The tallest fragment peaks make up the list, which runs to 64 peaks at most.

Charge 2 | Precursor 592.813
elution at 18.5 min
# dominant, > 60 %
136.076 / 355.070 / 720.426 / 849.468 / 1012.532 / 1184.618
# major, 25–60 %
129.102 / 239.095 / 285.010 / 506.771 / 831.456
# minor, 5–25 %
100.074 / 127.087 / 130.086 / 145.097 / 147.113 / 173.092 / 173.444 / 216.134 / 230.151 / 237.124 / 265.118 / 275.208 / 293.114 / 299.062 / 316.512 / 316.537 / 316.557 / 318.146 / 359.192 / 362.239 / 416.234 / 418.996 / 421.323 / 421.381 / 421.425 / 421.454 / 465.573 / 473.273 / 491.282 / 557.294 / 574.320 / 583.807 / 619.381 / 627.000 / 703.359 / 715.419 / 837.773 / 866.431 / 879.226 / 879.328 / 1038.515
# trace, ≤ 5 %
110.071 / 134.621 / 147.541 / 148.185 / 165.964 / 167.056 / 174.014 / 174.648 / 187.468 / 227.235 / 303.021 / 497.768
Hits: {"ATYETKESKK": "99%"}
Theoretical neutral mass: 1183.6085 Da
Intensity explained: 66%
Backbone bonds with an ion: 9 of 9
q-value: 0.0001
Ions assigned: 1012.532: y8, 720.426: y6, 849.468: y7, 1184.618: precursor, 136.076: imm Y, 506.771: y8 2+, 129.102: y1-H2O, 831.456: y7-H2O, 557.294: y9 2+, 145.097: a2, 173.092: b2, 318.146: b3-H2O, 147.113: y1, 619.381: y5, 237.124: internal-TY-CO, 583.807: precursor-H2O 2+, 130.086: y1-NH3, 265.118: internal-TY, 362.239: y3, 1038.515: b9, 293.114: internal-YE, 491.282: y4, 230.151: internal-TK, 473.273: y4-H2O, 416.234: y7-H2O 2+, 359.192: internal-ETK, 216.134: internal-SK, 275.208: y2, 497.768: y8-H2O 2+

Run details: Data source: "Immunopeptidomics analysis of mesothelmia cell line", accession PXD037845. The sample was obtained from Homo sapiens. The peptides under study were measured in the absence of a protease digestion step. Mass spectrometer: Orbitrap Fusion.